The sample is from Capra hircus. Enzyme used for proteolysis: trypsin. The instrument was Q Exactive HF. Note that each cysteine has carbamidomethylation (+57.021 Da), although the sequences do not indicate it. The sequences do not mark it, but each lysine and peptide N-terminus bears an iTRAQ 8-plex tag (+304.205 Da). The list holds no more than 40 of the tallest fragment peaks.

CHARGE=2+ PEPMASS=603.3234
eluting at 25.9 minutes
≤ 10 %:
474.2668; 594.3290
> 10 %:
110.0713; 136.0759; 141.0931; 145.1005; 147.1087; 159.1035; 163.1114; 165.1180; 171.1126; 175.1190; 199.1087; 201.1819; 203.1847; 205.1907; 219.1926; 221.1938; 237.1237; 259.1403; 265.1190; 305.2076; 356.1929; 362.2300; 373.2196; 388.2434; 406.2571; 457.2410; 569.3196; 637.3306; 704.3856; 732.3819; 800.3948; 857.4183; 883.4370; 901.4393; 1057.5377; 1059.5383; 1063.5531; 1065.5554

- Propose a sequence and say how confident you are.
  TYYTPTR
Match confidence: 0.99
Could also be: none in contention

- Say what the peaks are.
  [(136.0759, "imm Y"), (175.1190, "y1"), (259.1403, "y2-NH3"), (356.1929, "y3-NH3"), (373.2196, "y3"), (406.2571, "b1"), (457.2410, "y4-NH3"), (474.2668, "y4"), (569.3196, "b2"), (637.3306, "y5"), (704.3856, "a3"), (732.3819, "b3"), (800.3948, "y6")]